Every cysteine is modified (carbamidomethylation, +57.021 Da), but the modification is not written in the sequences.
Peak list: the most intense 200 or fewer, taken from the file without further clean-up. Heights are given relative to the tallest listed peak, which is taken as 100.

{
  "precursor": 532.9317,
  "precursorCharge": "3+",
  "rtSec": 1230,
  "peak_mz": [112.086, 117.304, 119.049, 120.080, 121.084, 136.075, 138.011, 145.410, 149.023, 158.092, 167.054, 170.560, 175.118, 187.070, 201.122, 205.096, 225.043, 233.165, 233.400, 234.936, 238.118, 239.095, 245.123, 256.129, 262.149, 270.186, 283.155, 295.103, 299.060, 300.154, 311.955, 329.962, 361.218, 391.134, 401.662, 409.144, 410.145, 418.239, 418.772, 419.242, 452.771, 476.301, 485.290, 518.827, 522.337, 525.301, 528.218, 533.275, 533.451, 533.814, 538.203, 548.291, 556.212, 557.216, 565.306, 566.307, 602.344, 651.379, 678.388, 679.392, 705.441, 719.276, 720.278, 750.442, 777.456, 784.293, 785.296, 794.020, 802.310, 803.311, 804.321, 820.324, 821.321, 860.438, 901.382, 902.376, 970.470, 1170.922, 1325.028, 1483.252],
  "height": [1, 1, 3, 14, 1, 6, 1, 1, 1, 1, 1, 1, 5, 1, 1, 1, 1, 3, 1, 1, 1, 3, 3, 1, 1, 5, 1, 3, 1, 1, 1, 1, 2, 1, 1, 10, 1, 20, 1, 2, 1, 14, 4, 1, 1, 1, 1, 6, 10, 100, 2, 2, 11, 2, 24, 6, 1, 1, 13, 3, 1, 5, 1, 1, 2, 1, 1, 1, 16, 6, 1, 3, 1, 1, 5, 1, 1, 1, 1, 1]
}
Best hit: [Formyl]-EHNFYTVLFGVSR, 0.85
Mods: formylation on the N-terminus; Calculated mass: 1595.7732 Da; Precursor error: +0.0 ppm; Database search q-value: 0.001; From protein: Citrate synthase, mitochondrial (cs, Q553V1); Position in protein: 408-420; Species: Dictyostelium discoideum; Precursor neutral mass: 1595.773 Da
Explained peaks: 175.118 (y1), 262.149 (y2), 361.218 (y3), 418.239 (y4), 565.306 (y5), 283.155 (y5++), 678.388 (y6), 777.456 (y7), 295.103 (b2), 409.144 (b3), 556.212 (b4), 719.276 (b5), 820.324 (b6), 158.092 (y1-NH3), 245.123 (y2-NH3), 391.134 (b3-H2O), 538.203 (b4-H2O), 802.310 (b6-H2O), 401.662 (b6-H2O++), 901.382 (b7-H2O), 528.218 (a4), 201.122 (TV internal), 205.096 (FG internal), 112.086 (R-NH3 immonium), 120.080 (F immonium), 136.075 (Y immonium), 121.084 (F immonium M+1), 410.145 (b3 M+1), 419.242 (y4 M+1), 557.216 (b4 M+1), 566.307 (y5 M+1), 679.392 (y6 M+1), 720.278 (b5 M+1), 803.311 (b6-H2O M+1), 804.321 (b6-H2O M+2), 821.321 (b6 M+1)

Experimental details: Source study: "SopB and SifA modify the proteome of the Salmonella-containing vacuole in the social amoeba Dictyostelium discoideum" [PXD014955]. Organisms in this study: Dictyostelium discoideum and Salmonella enterica subsp. enterica serovar Typhimurium str. 14028S. The sample: fraction: gel slice 6. Digest: trypsin. MS instrument: Q Exactive | fragmentation: HCD.